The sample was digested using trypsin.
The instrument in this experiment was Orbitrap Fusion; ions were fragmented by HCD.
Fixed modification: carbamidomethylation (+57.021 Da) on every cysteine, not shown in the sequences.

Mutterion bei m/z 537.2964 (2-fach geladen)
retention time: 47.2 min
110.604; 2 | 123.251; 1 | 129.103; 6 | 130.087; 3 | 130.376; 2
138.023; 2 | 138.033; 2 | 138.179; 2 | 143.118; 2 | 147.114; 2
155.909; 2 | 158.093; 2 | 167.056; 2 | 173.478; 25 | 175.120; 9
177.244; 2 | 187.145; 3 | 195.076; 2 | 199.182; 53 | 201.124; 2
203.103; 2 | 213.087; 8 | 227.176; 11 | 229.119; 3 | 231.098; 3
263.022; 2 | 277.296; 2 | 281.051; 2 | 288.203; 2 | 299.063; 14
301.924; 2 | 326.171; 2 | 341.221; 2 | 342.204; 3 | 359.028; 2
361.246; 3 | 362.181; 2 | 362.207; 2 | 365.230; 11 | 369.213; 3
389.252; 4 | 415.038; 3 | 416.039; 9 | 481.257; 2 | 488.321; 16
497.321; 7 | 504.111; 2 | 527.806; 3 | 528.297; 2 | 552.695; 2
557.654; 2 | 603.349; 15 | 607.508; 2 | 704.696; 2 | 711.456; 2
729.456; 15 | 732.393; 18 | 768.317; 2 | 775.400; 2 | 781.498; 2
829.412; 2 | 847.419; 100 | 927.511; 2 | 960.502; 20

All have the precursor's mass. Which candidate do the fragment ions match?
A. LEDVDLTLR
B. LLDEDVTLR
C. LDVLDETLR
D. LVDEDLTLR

The answer is B.

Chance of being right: 0.99
Fragment annotation:
| m/z | ion |
|---|---|
| 158.093 | y1-NH3 |
| 175.120 | y1 |
| 199.182 | a2 |
| 201.124 | internal VT |
| 227.176 | b2 |
| 229.119 | internal LD |
| 288.203 | y2 |
| 342.204 | b3 |
| 389.252 | y3 |
| 488.321 | y4 |
| 528.297 | p-H2O^2 |
| 603.349 | y5 |
| 732.393 | y6 |
| 829.412 | y7-H2O |
| 847.419 | y7 |
| 960.502 | y8 |